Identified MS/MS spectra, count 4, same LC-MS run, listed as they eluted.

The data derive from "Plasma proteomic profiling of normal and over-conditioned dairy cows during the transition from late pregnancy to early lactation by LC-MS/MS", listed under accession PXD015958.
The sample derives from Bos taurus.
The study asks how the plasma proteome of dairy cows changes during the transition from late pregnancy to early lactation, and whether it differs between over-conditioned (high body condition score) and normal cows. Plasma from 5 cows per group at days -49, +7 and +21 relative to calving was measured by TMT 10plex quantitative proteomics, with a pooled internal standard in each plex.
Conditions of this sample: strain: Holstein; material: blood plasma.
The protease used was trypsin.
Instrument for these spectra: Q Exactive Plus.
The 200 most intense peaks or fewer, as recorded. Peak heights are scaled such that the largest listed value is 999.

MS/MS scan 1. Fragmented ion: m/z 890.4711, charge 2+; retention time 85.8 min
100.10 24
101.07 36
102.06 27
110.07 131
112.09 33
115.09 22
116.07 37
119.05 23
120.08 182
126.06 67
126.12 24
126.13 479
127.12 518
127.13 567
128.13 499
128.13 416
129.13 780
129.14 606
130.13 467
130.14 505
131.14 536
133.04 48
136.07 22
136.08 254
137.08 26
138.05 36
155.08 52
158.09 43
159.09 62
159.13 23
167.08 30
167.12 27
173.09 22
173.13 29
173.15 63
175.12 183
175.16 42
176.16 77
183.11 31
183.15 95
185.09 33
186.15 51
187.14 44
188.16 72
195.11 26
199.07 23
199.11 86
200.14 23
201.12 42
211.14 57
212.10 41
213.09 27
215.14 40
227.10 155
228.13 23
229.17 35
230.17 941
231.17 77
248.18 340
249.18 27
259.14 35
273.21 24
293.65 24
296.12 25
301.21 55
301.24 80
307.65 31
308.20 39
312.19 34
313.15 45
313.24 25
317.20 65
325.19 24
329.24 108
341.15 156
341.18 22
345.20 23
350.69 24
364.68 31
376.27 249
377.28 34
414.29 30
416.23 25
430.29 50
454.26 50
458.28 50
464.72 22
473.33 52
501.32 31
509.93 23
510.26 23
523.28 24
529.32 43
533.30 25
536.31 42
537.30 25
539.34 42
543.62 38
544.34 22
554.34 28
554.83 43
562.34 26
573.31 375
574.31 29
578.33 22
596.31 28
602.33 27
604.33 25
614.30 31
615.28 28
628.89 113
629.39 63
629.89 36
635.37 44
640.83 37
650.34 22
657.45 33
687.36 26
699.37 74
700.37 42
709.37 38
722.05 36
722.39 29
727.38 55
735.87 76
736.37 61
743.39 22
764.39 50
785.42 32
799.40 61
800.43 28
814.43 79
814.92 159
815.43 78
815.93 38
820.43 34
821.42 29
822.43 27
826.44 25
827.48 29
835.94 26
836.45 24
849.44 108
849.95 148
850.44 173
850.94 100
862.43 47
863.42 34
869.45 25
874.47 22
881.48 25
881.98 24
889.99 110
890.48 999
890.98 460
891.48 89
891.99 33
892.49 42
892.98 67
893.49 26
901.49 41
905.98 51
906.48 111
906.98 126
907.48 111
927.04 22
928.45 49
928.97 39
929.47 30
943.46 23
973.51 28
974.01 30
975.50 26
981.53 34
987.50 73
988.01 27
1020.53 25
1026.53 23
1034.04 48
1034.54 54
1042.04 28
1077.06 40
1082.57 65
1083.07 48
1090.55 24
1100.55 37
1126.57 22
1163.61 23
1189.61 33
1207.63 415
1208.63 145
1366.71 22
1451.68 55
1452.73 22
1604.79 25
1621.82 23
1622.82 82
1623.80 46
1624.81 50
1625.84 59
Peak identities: 175.12 -> y1 +R, 533.30 -> y5, 981.53 -> y9, 1207.63 -> y11 +PE, 329.24 -> b1 +(tmt)-V, 458.28 -> b2 +E, 573.31 -> b3 +D, 799.40 -> b5 +PE, 158.09 -> y1-NH3, 259.14 -> y2-NH3, 1189.61 -> y11-H2O, 301.24 -> a1, 430.29 -> a2, 102.06 -> imm. E, 112.09 -> imm. R-NH3, 120.08 -> imm. F, 230.17 -> intact tag, 126.12 -> tag reporter, 126.13 -> tag reporter, 127.12 -> tag reporter, 127.13 -> tag reporter, 128.13 -> tag reporter, 128.13 -> tag reporter, 129.13 -> tag reporter, 129.14 -> tag reporter, 130.13 -> tag reporter, 130.14 -> tag reporter, 131.14 -> tag reporter, 231.17 -> intact tag M+1, 574.31 -> b3 M+1, 1208.63 -> y11 M+1
Putative peptide: (tmt)-VEDPESTLFGSITR (prob. 99%)
Precursor mass error: +1.3 ppm; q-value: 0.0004; Organism: Bos taurus

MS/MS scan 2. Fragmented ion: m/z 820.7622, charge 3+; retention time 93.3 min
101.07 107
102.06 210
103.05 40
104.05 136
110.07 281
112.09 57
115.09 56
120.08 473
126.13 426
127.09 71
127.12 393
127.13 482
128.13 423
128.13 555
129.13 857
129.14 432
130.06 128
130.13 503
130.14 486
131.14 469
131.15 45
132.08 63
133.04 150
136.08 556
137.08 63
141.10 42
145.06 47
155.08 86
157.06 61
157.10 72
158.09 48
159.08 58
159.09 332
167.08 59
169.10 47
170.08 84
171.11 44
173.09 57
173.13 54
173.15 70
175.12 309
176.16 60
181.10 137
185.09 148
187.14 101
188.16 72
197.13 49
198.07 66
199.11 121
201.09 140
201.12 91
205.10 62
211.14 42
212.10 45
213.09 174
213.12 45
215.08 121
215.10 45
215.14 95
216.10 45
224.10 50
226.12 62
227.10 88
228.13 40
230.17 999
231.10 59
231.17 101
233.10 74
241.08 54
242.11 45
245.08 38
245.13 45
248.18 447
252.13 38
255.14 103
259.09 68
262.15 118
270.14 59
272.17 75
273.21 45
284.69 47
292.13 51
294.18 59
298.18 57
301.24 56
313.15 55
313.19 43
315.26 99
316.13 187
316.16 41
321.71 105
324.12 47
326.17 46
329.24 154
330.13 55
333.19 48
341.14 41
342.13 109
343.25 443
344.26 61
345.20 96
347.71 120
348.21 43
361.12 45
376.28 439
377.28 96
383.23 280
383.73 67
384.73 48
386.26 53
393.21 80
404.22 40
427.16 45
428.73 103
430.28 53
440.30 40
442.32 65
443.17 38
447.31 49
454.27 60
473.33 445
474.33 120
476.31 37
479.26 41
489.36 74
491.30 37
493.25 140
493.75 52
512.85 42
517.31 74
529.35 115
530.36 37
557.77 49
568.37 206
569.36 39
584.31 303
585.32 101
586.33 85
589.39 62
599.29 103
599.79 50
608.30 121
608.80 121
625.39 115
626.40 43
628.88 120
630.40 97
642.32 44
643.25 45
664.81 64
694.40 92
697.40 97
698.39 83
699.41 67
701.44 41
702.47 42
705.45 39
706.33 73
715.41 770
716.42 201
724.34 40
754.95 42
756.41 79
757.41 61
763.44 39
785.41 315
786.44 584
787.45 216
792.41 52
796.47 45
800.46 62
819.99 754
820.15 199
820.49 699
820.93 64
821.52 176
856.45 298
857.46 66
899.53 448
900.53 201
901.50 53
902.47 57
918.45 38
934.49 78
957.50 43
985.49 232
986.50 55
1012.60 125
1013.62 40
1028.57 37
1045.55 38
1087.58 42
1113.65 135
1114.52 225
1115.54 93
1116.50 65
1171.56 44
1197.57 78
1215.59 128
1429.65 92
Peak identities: 175.12 -> y1 +R, 262.15 -> y2 +S, 333.19 -> y3 +A, 404.22 -> y4 +A, 517.31 -> y5 +L, 715.41 -> y7 +PT, 786.44 -> y8 +A, 899.53 -> y9 +L, 1012.60 -> y10 +L, 1113.65 -> y11 +T, 918.45 -> y17²⁺, 343.25 -> b1 +(tmt)-L, 440.30 -> b2 +P, 568.37 -> b3 +Q, 625.39 -> b4 +G, 785.41 -> b5 +C(cam), 158.09 -> y1-NH3, 245.13 -> y2-NH3, 316.16 -> y3-NH3, 697.40 -> y7-H2O, 698.39 -> y7-NH3, 315.26 -> a1, 252.13 -> internal APT-H2O, 270.14 -> internal APT, 383.23 -> internal LAPT, 443.17 -> internal PQGC(cam), 454.27 -> internal PTLAA, 101.07 -> imm. Q, 102.06 -> imm. E, 104.05 -> imm. M, 112.09 -> imm. R-NH3, 133.04 -> imm. C(cam), 230.17 -> intact tag, 126.13 -> tag reporter, 127.12 -> tag reporter, 127.13 -> tag reporter, 128.13 -> tag reporter, 128.13 -> tag reporter, 129.13 -> tag reporter, 129.14 -> tag reporter, 130.13 -> tag reporter, 130.14 -> tag reporter, 131.14 -> tag reporter, 131.15 -> tag reporter, 231.17 -> intact tag M+1, 344.26 -> b1 M+1, 569.36 -> b3 M+1, 716.42 -> y7 M+1, 900.53 -> y9 M+1
Putative peptide: (tmt)-LPQGC(cam)GEQTM(ox)TLLAPTLAASR (prob. 99%)
Precursor mass error: -2.7 ppm; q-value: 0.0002; Organism: Bos taurus

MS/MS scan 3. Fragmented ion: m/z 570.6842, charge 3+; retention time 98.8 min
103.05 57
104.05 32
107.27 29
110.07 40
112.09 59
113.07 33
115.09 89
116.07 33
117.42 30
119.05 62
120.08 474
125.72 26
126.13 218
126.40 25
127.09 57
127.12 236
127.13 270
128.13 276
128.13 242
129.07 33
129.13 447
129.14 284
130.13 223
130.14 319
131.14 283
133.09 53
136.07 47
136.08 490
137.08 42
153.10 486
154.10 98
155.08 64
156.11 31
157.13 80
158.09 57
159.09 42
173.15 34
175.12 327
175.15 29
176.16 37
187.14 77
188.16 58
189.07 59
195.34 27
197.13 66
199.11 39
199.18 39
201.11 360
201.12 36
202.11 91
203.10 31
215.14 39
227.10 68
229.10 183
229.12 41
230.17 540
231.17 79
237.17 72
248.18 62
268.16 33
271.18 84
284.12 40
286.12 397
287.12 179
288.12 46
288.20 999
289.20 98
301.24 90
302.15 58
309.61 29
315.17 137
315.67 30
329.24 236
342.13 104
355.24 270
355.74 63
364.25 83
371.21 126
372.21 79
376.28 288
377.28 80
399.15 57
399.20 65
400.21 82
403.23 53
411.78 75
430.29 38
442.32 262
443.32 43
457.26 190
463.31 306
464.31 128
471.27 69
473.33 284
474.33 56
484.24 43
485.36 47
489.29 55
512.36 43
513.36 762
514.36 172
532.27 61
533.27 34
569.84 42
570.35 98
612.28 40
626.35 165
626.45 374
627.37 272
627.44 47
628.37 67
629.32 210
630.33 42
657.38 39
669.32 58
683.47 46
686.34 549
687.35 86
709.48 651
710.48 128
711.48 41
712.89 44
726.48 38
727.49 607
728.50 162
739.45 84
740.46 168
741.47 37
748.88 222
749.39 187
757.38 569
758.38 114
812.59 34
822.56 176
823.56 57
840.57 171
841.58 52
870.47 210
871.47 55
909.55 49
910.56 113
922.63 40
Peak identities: 175.12 -> y1 +R, 288.20 -> y2 +L, 403.23 -> y3 +D, 532.27 -> y4 +E, 629.32 -> y5 +P, 315.17 -> y5²⁺, 686.34 -> y6 +G, 757.38 -> y7 +A, 870.47 -> y8 +L, 329.24 -> b1 +(tmt)-V, 442.32 -> b2 +I, 513.36 -> b3 +A, 727.49 -> b5 +IT, 840.57 -> b6 +L, 158.09 -> y1-NH3, 271.18 -> y2-NH3, 669.32 -> y6-NH3, 626.35 -> y12-NH3²⁺, 709.48 -> b5-H2O, 822.56 -> b6-H2O, 301.24 -> a1, 485.36 -> a3, 127.09 -> internal GP-CO, 129.07 -> internal AG, 155.08 -> internal GP, 187.14 -> internal IT-CO, 197.13 -> internal IT-H2O, 199.11 -> internal PE-CO, 201.12 -> internal DL-CO, 215.14 -> internal IT, 227.10 -> internal PE, 229.12 -> internal DL, 284.12 -> internal GPE, 342.13 -> internal PED, 112.09 -> imm. R-NH3, 230.17 -> intact tag, 126.13 -> tag reporter, 127.12 -> tag reporter, 127.13 -> tag reporter, 128.13 -> tag reporter, 128.13 -> tag reporter, 129.13 -> tag reporter, 129.14 -> tag reporter, 130.13 -> tag reporter, 130.14 -> tag reporter, 131.14 -> tag reporter, 231.17 -> intact tag M+1, 289.20 -> y2 M+1, 514.36 -> b3 M+1, 630.33 -> y5 M+1, 687.35 -> y6 M+1, 710.48 -> b5-H2O M+1, 711.48 -> b5-H2O M+2, 728.50 -> b5 M+1, 758.38 -> y7 M+1, 841.58 -> b6 M+1, 871.47 -> y8 M+1
Putative peptide: (tmt)-VIAITLLAGPEDLR (prob. 99%)
Precursor mass error: +1.0 ppm; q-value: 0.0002

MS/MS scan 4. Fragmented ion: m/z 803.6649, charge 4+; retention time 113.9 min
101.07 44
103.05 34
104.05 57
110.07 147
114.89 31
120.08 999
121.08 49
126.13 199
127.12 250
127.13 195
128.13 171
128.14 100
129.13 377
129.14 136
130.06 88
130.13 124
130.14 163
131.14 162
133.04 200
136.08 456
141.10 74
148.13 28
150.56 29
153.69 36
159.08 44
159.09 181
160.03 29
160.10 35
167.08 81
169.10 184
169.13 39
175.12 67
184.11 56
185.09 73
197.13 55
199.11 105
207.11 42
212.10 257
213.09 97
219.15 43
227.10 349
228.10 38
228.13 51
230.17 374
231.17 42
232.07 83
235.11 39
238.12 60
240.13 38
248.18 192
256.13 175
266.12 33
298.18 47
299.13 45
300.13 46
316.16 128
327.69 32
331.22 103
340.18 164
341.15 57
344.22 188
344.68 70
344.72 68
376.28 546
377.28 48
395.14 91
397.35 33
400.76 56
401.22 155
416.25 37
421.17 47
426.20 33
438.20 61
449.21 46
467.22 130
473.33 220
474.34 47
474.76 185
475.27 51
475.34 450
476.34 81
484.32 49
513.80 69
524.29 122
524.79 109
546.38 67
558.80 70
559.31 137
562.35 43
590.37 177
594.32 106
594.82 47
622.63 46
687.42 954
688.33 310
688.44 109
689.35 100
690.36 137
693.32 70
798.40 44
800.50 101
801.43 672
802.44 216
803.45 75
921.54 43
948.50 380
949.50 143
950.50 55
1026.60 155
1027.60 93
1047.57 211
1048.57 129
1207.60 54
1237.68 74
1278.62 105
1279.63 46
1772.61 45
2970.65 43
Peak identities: 376.28 -> y1 +K(tmt), 475.34 -> y2 +V, 590.37 -> y3 +D, 687.42 -> y4 +P, 344.22 -> y4²⁺, 800.50 -> y5 +L, 400.76 -> y5²⁺, 1026.60 -> y7 +PE, 513.80 -> y7²⁺, 1237.68 -> y9 +PN, 331.22 -> b1 +(tmt)-T, 559.31 -> b3 +PM, 801.43 -> b5 +EI, 948.50 -> b6 +F, 1047.57 -> b7 +V, 1207.60 -> b8 +C(cam), 1278.62 -> b9 +A, 141.10 -> internal PA-CO, 167.08 -> internal SP-H2O, 169.10 -> internal PA, 184.11 -> internal PN-CO, 185.09 -> internal SP, 199.11 -> internal PE-CO, 207.11 -> internal AY-CO, 212.10 -> internal PN, 213.09 -> internal PD, 227.10 -> internal PE, 232.07 -> internal C(cam)A, 235.11 -> internal AY, 238.12 -> internal PAS-H2O, 256.13 -> internal PAS, 299.13 -> internal SPN, 300.13 -> internal MPA, 340.18 -> internal PEL, 341.15 -> internal NPE, 395.14 -> internal C(cam)AY, 438.20 -> internal PNPE, 467.22 -> internal PASPN, 104.05 -> imm. M, 120.08 -> imm. F, 133.04 -> imm. C(cam), 136.08 -> imm. Y, 230.17 -> intact tag, 126.13 -> tag reporter, 127.12 -> tag reporter, 127.13 -> tag reporter, 128.13 -> tag reporter, 128.14 -> tag reporter, 129.13 -> tag reporter, 129.14 -> tag reporter, 130.13 -> tag reporter, 130.14 -> tag reporter, 131.14 -> tag reporter, 121.08 -> imm. F M+1, 228.10 -> internal PE M+1, 231.17 -> intact tag M+1, 344.72 -> y4²⁺ M+1, 377.28 -> y1 M+1, 476.34 -> y2 M+1, 802.44 -> b5 M+1, 949.50 -> b6 M+1, 1027.60 -> y7 M+1, 1048.57 -> b7 M+1, 1279.63 -> b9 M+1
Putative peptide: (tmt)-TPMEIFVC(cam)AYFMPASPNPELPDVK(tmt) (prob. 99%)
Precursor mass error: +3.0 ppm; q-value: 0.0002